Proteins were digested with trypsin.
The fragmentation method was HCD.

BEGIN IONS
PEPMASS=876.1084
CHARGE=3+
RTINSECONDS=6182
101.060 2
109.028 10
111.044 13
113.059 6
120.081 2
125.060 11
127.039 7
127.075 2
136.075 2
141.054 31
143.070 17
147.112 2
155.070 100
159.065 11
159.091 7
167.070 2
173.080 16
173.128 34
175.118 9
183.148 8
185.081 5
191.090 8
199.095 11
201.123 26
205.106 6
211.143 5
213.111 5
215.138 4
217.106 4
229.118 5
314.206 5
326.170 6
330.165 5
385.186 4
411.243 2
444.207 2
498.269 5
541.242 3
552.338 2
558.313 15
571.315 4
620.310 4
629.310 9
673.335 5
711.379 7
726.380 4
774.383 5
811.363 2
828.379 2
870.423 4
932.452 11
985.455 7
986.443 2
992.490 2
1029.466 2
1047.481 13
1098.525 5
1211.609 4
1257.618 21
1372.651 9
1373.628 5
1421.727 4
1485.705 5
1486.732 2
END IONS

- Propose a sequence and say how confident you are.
  SILTDNPTWIIDPIDGTTN[+0.9840]FVHR
Certainty: very strong

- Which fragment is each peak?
  - 175.12: y1
- 411.24: y3
- 558.31: y4
- 673.34: y5
- 774.38: y6
- 932.45: y8
- 1047.48: y9
- 1257.62: y11
- 629.31: y11^2
- 1372.65: y12
- 1485.71: y13
- 201.12: b2
- 314.21: b3
- 1029.47: y9-H2O
- 620.31: y11-H2O^2
- 173.13: a2
- 870.42: prec-NH3^3
- 326.17: internal-IDP
- 330.17: internal-LTD
- 385.19: internal-PTW
- 444.21: internal-LTDN
- 498.27: internal-PTWI
- 726.38: internal-PTWIID
- 120.08: immonium F
- 159.09: immonium W

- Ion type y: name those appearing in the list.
  y1, y3, y4, y5, y6, y8, y9, y11, y12 and y13.

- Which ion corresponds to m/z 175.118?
  Ion y1 is the peak at m/z 175.118: the last residue (R), charge 1+.

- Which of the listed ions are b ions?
  b2 and b3.

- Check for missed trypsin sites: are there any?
  There are none.